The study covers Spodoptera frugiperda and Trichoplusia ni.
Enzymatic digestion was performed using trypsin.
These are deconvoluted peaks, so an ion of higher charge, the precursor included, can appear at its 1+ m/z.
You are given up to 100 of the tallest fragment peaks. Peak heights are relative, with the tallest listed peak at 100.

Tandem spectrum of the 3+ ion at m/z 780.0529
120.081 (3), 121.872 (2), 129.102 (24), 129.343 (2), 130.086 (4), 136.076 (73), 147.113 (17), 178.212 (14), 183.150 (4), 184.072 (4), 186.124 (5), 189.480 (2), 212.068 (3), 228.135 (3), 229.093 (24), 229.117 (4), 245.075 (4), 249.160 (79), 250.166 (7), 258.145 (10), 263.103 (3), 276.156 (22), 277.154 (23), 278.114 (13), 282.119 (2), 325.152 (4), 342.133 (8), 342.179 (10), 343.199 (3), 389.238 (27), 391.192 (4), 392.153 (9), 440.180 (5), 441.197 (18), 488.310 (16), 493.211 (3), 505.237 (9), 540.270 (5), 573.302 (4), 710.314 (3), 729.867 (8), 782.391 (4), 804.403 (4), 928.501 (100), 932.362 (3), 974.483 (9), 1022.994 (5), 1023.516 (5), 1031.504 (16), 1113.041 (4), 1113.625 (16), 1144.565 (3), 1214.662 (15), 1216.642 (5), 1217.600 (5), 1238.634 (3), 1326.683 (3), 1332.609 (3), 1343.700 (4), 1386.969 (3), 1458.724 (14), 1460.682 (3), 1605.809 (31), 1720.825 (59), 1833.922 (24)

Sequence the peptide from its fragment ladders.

With a charge of 3+, the precursor at m/z 780.0529 amounts to 2337.137 Da as a neutral molecule.

Start at 19.018 (water plus a proton) and follow the y series from the C-terminus:
y1 147.113: +128.095 = K
y2 276.156: +129.043 = E
y3 389.238: +113.082 = L/I
y4 488.310: +99.072 = V
y? 928.501: +440.191 = a gap, not read here
y? 1113.625: +185.124 = a mass that would fit G + K
y? 1214.662: +101.037 = T
y? 1343.700: +129.038 = E
y? 1458.724: +115.024 = D
y? 1605.809: +147.085 = F
y? 1720.825: +115.016 = D
y? 1833.922: +113.097 = L/I
Between the last y ion and the whole peptide (MH+): 504.22 = a gap, not read here

b ions in order from the N-terminus, measured from a proton (1.007):
b2 277.154: +276.147 = a mass that would fit L/I + Y
b3 391.192: +114.038 = N
b4 505.237: +114.045 = N

From these steps alone: <gap 276.147>NNLDFDET<gap 185.124><gap 440.191>VLEK. Each L may be isoleucine.

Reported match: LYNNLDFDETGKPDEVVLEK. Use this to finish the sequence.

276.147 = LY (calculated 276.147)
185.124 = GK (calculated 185.116)
440.191 = PDEV (calculated 440.191)
Total: 2337.138 Da calculated, 2337.137 Da from the precursor.

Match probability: 99%
Assigned peaks:
120.081	imm. F
129.102	y1-H2O
130.086	y1-NH3
136.076	imm. Y
147.113	y1
186.124	GK internal
228.135	NL internal
229.093	NN internal
229.117	LD internal
245.075	DE internal
249.160	a2
258.145	y2-H2O
263.103	DF internal
276.156	y2
277.154	b2
278.114	YN internal
342.133	PDE internal
342.179	NNL internal
389.238	y3
391.192	b3
392.153	YNN internal
441.197	PDEV internal
488.310	y4
505.237	b4
540.270	PDEVV internal
729.867	y13 2+
928.501	y8
974.483	y17 2+
1022.994	b18-H2O 2+
1031.504	y18 2+
1113.041	y19 2+
1113.625	y10
1214.662	y11
1326.683	y12-NH3
1343.700	y12
1458.724	y13
1605.809	y14
1720.825	y15
1833.922	y16